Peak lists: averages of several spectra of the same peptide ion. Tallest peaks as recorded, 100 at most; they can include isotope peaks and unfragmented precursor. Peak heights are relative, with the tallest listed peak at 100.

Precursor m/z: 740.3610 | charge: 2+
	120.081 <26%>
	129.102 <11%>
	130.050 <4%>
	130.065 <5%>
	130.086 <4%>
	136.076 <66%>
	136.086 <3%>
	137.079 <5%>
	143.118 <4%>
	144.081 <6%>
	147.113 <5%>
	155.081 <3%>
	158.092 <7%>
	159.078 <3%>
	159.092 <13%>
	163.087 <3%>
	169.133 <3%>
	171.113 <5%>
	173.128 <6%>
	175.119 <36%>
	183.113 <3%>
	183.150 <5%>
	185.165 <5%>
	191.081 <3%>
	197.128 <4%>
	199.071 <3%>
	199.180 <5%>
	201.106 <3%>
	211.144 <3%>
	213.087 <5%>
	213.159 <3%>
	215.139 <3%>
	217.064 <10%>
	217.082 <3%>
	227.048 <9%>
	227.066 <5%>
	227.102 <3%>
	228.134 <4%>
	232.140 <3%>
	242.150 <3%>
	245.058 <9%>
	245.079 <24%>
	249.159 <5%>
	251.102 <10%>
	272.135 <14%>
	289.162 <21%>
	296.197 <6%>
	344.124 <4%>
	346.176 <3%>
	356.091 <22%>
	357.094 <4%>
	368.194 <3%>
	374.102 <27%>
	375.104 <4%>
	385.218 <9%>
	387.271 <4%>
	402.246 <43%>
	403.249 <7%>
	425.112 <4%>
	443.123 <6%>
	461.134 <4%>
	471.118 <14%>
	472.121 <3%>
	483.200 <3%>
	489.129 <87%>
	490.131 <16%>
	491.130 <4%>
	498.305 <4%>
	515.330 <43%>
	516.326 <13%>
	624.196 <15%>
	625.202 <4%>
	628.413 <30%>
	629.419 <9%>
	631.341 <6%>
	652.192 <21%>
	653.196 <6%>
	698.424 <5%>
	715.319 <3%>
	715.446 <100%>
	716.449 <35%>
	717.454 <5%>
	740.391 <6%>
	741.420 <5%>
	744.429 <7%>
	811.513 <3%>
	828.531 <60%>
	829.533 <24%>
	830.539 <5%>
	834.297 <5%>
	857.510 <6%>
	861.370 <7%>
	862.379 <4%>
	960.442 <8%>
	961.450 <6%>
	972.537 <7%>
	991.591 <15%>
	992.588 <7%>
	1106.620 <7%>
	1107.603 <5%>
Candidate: C[Pyro-carbamidomethyl]TEDYLSLILNR
Match confidence: 99%
Share of listed intensity explained: 76%
Fragment annotation: {"175.119": "y1", "289.162": "y2", "402.246": "y3", "515.330": "y4", "628.413": "y5", "715.446": "y6", "828.531": "y7", "991.591": "y8", "1106.620": "y9", "245.058": "b2", "374.102": "b3", "489.129": "b4", "652.192": "b5", "158.092": "y1-NH3", "272.135": "y2-NH3", "385.218": "y3-NH3", "498.305": "y4-NH3", "698.424": "y6-NH3", "227.048": "b2-H2O", "356.091": "b3-H2O", "471.118": "b4-H2O", "834.297": "b7-H2O", "217.064": "a2", "461.134": "a4", "624.196": "a5", "217.082": "ED-CO internal", "227.066": "ED-H2O internal", "228.134": "LN internal", "245.079": "ED internal", "136.076": "imm Y", "137.079": "imm Y M+1", "357.094": "b3-H2O M+1", "375.104": "b3 M+1", "403.249": "y3 M+1", "472.121": "b4-H2O M+1", "490.131": "b4 M+1", "491.130": "b4 M+2", "516.326": "y4 M+1", "625.202": "a5 M+1", "629.419": "y5 M+1", "653.196": "b5 M+1", "716.449": "y6 M+1", "717.454": "y6 M+2", "829.533": "y7 M+1", "830.539": "y7 M+2", "992.588": "y8 M+1"}

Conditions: The sample was sourced from Escherichia coli. Which fragmentation method? HCD.